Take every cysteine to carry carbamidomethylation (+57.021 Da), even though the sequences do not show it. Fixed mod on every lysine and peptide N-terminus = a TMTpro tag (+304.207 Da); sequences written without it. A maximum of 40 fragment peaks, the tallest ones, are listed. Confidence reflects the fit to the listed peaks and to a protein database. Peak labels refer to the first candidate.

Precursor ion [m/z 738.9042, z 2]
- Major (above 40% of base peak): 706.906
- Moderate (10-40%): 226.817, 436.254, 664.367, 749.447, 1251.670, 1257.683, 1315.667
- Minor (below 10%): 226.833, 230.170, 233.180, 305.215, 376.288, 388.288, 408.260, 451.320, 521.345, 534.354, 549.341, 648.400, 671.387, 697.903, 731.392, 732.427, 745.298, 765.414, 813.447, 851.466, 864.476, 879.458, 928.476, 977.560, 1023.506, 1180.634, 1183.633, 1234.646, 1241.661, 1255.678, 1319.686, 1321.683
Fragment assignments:
y1: 451.32
y4: 813.45
y5: 928.48
b1: 436.25
b2: 549.34
b3: 664.37
b4: 765.41
b5: 879.46
y2-CH4SO: 534.35
y3-CH4SO: 648.40
y4-CH4SO: 749.45
y5-CH4SO: 864.48
y6-CH4SO: 977.56
a1: 408.26
a2: 521.35
a5: 851.47
parent-CH4SO 2+: 706.91
tag ion: 305.22
Proposed peptide: MLDTNM(ox)K [very strong]
Elemental formula: C50[13C]14H111N11[15N]4O19S2
Calculated monoisotopic mass: 1475.7973 Da
Backbone bonds with an ion: 6 of 6
Precursor neutral mass: 1475.794 Da
Order taken from the database: none

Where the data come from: Protease for the digest: trypsin. The data come from Orbitrap Fusion Lumos.